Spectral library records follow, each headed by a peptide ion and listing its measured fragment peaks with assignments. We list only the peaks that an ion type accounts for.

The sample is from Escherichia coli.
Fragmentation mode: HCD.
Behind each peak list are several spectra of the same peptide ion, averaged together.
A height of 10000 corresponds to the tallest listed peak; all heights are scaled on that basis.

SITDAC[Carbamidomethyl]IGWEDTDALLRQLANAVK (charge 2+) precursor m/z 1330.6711
101.071 (1249) Q immonium
129.102 (3953) y1-18
130.086 (1355) y1-17
133.043 (2471) C(cam) immonium
147.112 (2142) y1
159.091 (2184) W immonium
173.128 (10000) a2
183.112 (1044) b2-18
201.123 (7080) b2
246.180 (1422) y2
257.123 (1365) internal ANA
270.107 (779) internal TDA-18
284.159 (1257) b3-18
288.118 (4224) internal TDA
302.170 (1438) b3
312.155 (898) internal ITD-18
317.217 (959) y3
330.164 (775) internal ITD
331.142 (1199) internal C[Carbamidomethyl]IG
347.101 (1609) internal DAC[Carbamidomethyl]
399.186 (3062) b4-18
417.197 (2004) b4
431.260 (1432) y4
448.148 (1880) internal TDAC[Carbamidomethyl]
460.238 (1170) a5
470.223 (3833) b5-18
488.234 (2573) b5
502.298 (1282) y5
630.249 (1028) b6-18
648.263 (821) b6
899.539 (1122) y8
1012.620 (692) y9
1196.746 (3096) y11
1412.825 (1312) y13
1656.876 (727) y15
1899.992 (902) y17
1900.992 (1200) y17 isotope
Estimated probability: 0.99

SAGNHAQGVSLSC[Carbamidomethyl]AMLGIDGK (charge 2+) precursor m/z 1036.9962
129.102 (3216) y1-18
130.086 (1113) y1-17
147.113 (1745) y1
186.124 (1406) y2-18
187.107 (617) y2-17
200.101 (585) internal AQ
204.134 (8929) y2
209.102 (739) internal HA
216.098 (579) b3
252.108 (589) internal NH
301.149 (1113) y3-18
302.140 (530) y3-17
309.130 (541) internal GNH
319.161 (7510) y3
399.221 (1066) internal LGID
432.246 (1764) y4
439.205 (4501) a5
449.188 (1096) b5-18
467.200 (4357) b5
471.255 (746) y5-18
489.267 (10000) y5
510.241 (2281) a6
520.228 (1606) b6-18
521.210 (912) b6-17
538.237 (6610) b6
584.340 (670) y6-18
602.352 (5305) y6
638.301 (684) a7
649.275 (997) b7-17
661.793 (619) b14-18^2+
666.296 (4756) b7
670.803 (1698) b14^2+
723.315 (2058) b8
733.396 (2160) y7
734.388 (602) y7 isotope
794.388 (1212) a9
804.429 (1934) y8
805.362 (1090) b9-17
822.386 (5361) b9
823.379 (1116) b9 isotope
872.432 (1750) y17^2+
891.404 (768) b10-18
909.413 (1022) b10
957.963 (594) y19^2+
964.455 (1232) y9
993.468 (485) y20^2+
1004.504 (1484) b11-18
1005.473 (858) b11-17
1022.489 (1273) b11
1028.003 (1374) prec-18^2+
1028.493 (2523) prec-17^2+
1028.982 (1486) prec-17^2+ isotope
1051.496 (2446) y10
1091.509 (530) b12-18
1109.525 (769) b12
1251.608 (4311) y12
1340.604 (1611) b14
1341.588 (718) b14 isotope
1350.663 (737) y13
1407.694 (3159) y14
1471.649 (2102) b15
1472.629 (1054) b15 isotope
1518.731 (1586) y15-17
1519.713 (856) y15-17 isotope
1535.756 (1318) y15
1584.721 (1644) b16
1606.791 (2251) y16
1754.819 (590) b18
1869.857 (626) b19
Estimated probability: 0.99

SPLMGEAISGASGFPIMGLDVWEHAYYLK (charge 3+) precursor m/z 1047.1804
242.186 (1104) y2-18
258.108 (2446) internal GEA
260.196 (1577) y2
280.165 (1488) b3-18
292.131 (1037) internal SGF
298.176 (10000) b3
299.174 (1433) b3 isotope
429.213 (1921) b4
486.237 (2325) b5
528.250 (1625) internal PLMGE
586.325 (1730) y4
597.269 (1508) b6-18
615.282 (4719) b6
627.315 (3254) internal PIMGLD
657.361 (3226) y5
668.313 (1487) b7-18
686.316 (6926) b7
794.423 (5783) y6
799.399 (5401) b8
917.968 (3708) y15^2+
918.463 (5770) y15^2+ isotope
923.460 (3379) y7
1109.539 (5257) y8
1158.554 (2648) b13
1208.619 (3511) y9
1305.618 (1952) b14
1306.619 (2350) y10-17
1323.630 (4209) y10
1493.742 (7588) y12
1624.788 (5229) y13
1834.927 (9454) y15
Estimated probability: 0.99